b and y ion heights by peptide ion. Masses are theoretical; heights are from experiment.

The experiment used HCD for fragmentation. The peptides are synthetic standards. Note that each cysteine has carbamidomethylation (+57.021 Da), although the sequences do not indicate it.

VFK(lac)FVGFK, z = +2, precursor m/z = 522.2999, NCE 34
147.11|0.218[y1] 247.14|0.065[b2]
294.18|0.373[y2] 447.26|0.129[b3]
797.46|1.000[y6] 944.52|0.065[y7]

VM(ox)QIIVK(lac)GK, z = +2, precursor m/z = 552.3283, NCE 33
147.11|0.277[y1] 204.13|0.345[y2]
247.11|0.904[b2] 308.71|0.035[y5^2+]
375.17|0.480[b3] 404.25|1.000[y3]
488.25|0.131[b4] 502.79|0.203[y8^2+]
503.32|0.748[y4] 601.34|0.233[b5]
616.40|0.984[y5] 700.41|0.041[b6]
729.49|0.730[y6] 857.55|0.940[y7]
1004.58|0.100[y8]

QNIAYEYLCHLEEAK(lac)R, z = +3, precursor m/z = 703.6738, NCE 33
175.12|0.919[y1] 243.11|0.512[b2]
356.19|0.174[b3] 446.27|0.669[y3]
477.75|0.378[y7^2+] 575.31|0.392[y4]
704.36|1.000[y5] 817.44|0.672[y6]
832.37|0.118[b13^2+] 954.50|0.568[y7]

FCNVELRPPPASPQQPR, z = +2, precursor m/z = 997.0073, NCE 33
175.12|0.156[y1] 272.17|0.140[y2]
308.11|0.161[b2] 625.34|0.102[y5]
672.38|0.233[y12^2+] 919.45|0.611[b7]
977.52|0.113[y9] 1074.57|1.000[y10]
1368.67|0.125[b12]

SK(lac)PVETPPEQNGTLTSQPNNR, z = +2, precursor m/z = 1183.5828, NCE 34
175.12|0.073[y1] 288.16|0.323[b2]
385.21|0.081[b3] 484.28|0.056[b4]
500.26|0.364[y4] 628.32|0.091[y5]
715.35|0.106[y6] 816.40|0.169[y7]
826.90|1.000[y15^2+] 1087.55|0.104[y10]
1201.59|0.095[y11] 1329.65|0.101[y12]
1458.69|0.067[y13] 1555.75|0.249[y14]
1652.80|0.771[y15] 1753.85|0.069[y16]

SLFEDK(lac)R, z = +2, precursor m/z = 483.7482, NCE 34
175.12|0.270[y1] 201.12|0.284[b2]
375.24|0.754[y2] 383.69|0.048[y5^2+]
490.26|0.279[y3] 619.30|0.485[y4]
766.37|1.000[y5]

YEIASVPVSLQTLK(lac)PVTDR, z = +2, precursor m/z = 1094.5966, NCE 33
175.12|0.148[y1] 290.15|0.019[y2]
293.11|0.244[b2] 391.19|0.042[y3]
406.20|0.106[b3] 477.23|0.032[b4]
564.27|0.022[b5] 587.31|0.251[y5]
763.43|0.030[y13^2+] 787.43|0.103[y6]
900.51|0.038[y7] 1001.56|0.067[y8]
1129.62|0.075[y9] 1242.71|0.031[y10]
1329.74|0.099[y11] 1525.86|1.000[y13]
1624.93|0.039[y14] 1711.96|0.047[y15]
1783.00|0.021[y16]

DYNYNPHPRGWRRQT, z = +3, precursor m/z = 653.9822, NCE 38
120.07|0.050[y1] 279.10|0.712[b2]
393.14|0.538[b3] 402.22|0.050[y6^2+]
404.23|0.175[y3] 528.79|0.350[y8^2+]
556.20|0.062[b4] 597.32|0.100[y9^2+]
645.85|1.000[y10^2+] 702.87|0.513[y11^2+]
784.40|0.525[y12^2+] 803.43|0.100[y6]
841.42|0.562[y13^2+]

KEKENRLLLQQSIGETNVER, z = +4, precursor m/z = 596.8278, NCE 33
175.12|0.400[y1] 258.14|0.080[b2]
259.14|0.020[y4^2+] 304.16|0.150[y2]
309.66|0.040[y5^2+] 315.17|0.010[b5^2+]
375.56|0.030[b9^3+] 393.22|0.020[b6^2+]
403.23|0.150[y3] 418.25|0.130[b10^3+]
449.76|0.020[b7^2+] 459.24|0.020[y8^2+]
460.94|0.050[b11^3+] 489.95|0.100[b12^3+]
506.30|0.170[b8^2+] 515.28|0.020[b4]
517.27|0.220[y4] 562.84|0.360[b9^2+]
618.32|0.360[y5] 626.87|0.560[b10^2+]
629.33|0.020[b5] 690.90|0.330[b11^2+]
734.42|0.420[b12^2+] 747.36|0.130[y6]
790.96|0.030[b13^2+] 804.38|1.000[y7]
819.47|0.060[b14^2+] 883.99|0.030[b15^2+]
917.47|0.110[y8] 1004.50|0.050[y9]
1011.59|0.020[b8] 1124.68|0.030[b9]